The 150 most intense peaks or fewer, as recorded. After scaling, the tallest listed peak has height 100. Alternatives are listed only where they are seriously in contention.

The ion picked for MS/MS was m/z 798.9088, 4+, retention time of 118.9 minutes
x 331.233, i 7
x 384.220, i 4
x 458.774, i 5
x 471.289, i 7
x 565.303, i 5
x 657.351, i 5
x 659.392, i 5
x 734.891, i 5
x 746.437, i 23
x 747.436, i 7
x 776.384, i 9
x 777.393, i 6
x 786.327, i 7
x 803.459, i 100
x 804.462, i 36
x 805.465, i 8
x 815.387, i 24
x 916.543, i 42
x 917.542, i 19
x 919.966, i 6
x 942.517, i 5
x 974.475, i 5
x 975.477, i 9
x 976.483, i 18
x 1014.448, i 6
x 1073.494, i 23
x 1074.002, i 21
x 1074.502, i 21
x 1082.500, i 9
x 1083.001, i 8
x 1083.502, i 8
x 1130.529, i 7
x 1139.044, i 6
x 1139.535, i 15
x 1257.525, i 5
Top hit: SKEVLTSSQSGDNLRTDEESIIGSSQIALK
Estimated confidence: 60%
Observed mass: 3191.606 Da
What each peak is: 331.233 (y3), 458.774 (y9++), 746.437 (y7), 747.436 (y7 M+1), 803.459 (y8), 804.462 (y8 M+1), 805.465 (y8 M+2), 916.543 (y9), 917.542 (y9 M+1), 1073.494 (b20-H2O++), 1074.002 (b20-H2O++ M+1), 1074.502 (b20-H2O++ M+2), 1082.500 (b20++), 1083.001 (b20++ M+1), 1083.502 (b20++ M+2), 1130.529 (b21-NH3++), 1139.044 (b21++)

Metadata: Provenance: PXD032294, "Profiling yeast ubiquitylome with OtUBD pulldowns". The sample was sourced from Saccharomyces cerevisiae. Conditions of this sample: material: whole cell lysate, affinity pulldown eluate; medium: YPD; time: mid-exponential phase. Peptides were generated by digestion with trypsin. Data acquired on Q Exactive.